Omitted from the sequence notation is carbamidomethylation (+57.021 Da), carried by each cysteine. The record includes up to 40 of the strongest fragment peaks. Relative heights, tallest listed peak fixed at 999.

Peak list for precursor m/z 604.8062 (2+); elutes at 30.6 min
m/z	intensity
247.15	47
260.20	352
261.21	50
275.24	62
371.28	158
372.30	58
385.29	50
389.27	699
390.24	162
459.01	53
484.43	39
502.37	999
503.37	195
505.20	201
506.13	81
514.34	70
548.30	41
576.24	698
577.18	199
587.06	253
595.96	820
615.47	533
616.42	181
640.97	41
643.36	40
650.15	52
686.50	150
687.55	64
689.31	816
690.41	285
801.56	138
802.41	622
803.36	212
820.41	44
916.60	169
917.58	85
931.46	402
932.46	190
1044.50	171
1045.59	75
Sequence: EYDDALLELK [99%]
PTMs: none
Chemical formula: C54H85N11O20
Mass error: +0.5 ppm
Bond coverage: 7 of 9
Neutral mass: 1207.598 Da
Peak labels: 502.37 = y4, 595.96 = parent-H2O²⁺, 689.31 = b6-H2O, 389.27 = y3, 576.24 = b5-H2O, 802.41 = b7-H2O, 615.47 = y5, 931.46 = b8-H2O, 260.20 = y2, 690.41 = b6-H2O isotope, 803.36 = b7-H2O isotope, 505.20 = b4-H2O, 577.18 = b5-H2O isotope, 503.37 = y4 isotope, 932.46 = b8-H2O isotope, 616.42 = y5 isotope, 1044.50 = b9-H2O, 916.60 = y8, 371.28 = y3-H2O, 686.50 = y6, 801.56 = y7, 917.58 = y8 isotope, 506.13 = b4-H2O isotope, 1045.59 = b9-H2O isotope, 687.55 = y6 isotope, 275.24 = b2-H2O, 459.01 = y8²⁺, 820.41 = b7, 484.43 = y4-H2O

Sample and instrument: The sample derives from Eubacterium limosum. Sample conditions: strain: ATCC 8486; genome: CP019962.1; material: cells; treatment: gamma-butyrobetaine as growth substrate; dose: 50 mM; medium: defined anaerobic low salt medium. Digestion protease: trypsin. The spectra were recorded on Orbitrap Fusion. Fragment masses are of low resolution, good to about 0.5 m/z.